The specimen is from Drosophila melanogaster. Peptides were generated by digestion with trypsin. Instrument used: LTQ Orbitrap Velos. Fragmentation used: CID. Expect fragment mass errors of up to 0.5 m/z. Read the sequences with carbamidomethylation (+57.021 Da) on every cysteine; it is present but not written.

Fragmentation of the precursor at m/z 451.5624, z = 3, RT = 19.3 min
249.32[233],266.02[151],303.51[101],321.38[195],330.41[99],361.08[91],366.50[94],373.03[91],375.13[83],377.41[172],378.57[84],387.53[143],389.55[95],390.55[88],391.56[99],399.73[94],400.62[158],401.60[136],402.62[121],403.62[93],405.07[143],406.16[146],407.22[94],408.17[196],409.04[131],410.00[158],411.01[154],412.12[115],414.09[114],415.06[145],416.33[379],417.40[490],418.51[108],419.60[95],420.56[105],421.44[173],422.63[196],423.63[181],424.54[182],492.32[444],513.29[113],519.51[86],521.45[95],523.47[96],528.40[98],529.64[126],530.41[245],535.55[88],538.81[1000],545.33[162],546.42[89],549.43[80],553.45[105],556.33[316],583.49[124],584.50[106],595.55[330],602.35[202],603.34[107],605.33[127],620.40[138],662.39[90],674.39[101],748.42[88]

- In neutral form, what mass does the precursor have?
  Multiplying (m/z − 1.00728) by 3 gives a neutral mass of 1351.665 Da.

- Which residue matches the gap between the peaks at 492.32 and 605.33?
  The step is 113.01; leucine or isoleucine (L/I) has residue mass 113.08 and matches it.

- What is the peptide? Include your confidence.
  YIKDNGGIDTEK (prob. 99%)

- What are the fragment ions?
  492.32 y4; 605.33 y5; 662.39 y6; 417.40 y8^2+; 538.81 y10^2+; 595.55 y11^2+; 748.42 b7; 377.41 y3 or a3

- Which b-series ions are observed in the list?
  b7.

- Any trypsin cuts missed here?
  missed=1; after K3.

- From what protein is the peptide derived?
  Cathepsin L1 (CtsL1, Q95029), residues 229 to 240 (not unique: other genes encoding it, 1).